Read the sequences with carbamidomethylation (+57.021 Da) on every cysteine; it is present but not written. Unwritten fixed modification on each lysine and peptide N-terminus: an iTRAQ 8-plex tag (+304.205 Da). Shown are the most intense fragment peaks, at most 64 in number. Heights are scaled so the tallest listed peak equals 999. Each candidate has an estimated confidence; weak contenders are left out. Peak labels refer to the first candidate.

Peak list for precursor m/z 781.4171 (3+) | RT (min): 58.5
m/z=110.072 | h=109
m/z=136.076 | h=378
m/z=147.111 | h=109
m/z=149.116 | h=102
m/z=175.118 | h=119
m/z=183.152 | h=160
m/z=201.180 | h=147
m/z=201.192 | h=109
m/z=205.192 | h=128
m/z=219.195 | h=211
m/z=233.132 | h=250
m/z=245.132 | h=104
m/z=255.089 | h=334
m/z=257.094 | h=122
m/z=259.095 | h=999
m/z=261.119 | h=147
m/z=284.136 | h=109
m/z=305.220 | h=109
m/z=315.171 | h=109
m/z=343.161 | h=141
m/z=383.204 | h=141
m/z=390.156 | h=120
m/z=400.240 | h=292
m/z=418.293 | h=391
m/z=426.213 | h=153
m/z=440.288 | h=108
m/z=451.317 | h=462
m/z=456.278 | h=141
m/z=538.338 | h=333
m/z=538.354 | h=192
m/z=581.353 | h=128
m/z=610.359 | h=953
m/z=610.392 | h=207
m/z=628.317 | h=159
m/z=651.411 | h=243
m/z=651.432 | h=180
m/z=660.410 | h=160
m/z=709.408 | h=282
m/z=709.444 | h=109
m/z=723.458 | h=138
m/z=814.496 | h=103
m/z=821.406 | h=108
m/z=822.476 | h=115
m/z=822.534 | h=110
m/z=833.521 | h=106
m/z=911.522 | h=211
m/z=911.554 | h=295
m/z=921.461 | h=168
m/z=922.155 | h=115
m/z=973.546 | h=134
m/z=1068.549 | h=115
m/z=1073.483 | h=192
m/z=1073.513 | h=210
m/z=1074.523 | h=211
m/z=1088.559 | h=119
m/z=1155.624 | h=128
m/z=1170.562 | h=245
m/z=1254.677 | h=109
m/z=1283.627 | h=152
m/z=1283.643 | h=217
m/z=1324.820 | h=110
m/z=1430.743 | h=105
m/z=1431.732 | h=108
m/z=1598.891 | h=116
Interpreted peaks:
- Imm-Y, 136.076
- y1, 175.118
- y3-NH3, 383.204
- b1, 418.293
- b2, 581.353
- y5, 610.359
- b3, 709.408
- y6, 723.458
- y8, 973.546
- b6, 1068.549
- y9, 1088.559
- b7, 1155.624
- b8, 1254.677
Ranking:
  IYQLMDSVDSYIPIPQR (almost certain)
Mods: only the fixed ones | Calculated mass: 2341.2295 Da | Precursor error: -0.0 ppm | Matched intensity: 25% | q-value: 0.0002 | Source protein: Elongation factor Tu (Ahy_B03g068713, A0A445AB33) | Neutral mass: 2341.229 Da

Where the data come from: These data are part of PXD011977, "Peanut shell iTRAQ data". Organism of origin: Arachis hypogaea. Conditions of this sample: run type: fraction series; material: shell; extract: high-pH reversed-phase peptide fraction; itraq channels: mixed treatment conditions. Digestion of the proteins employed trypsin. The measurements were made on TripleTOF 5600.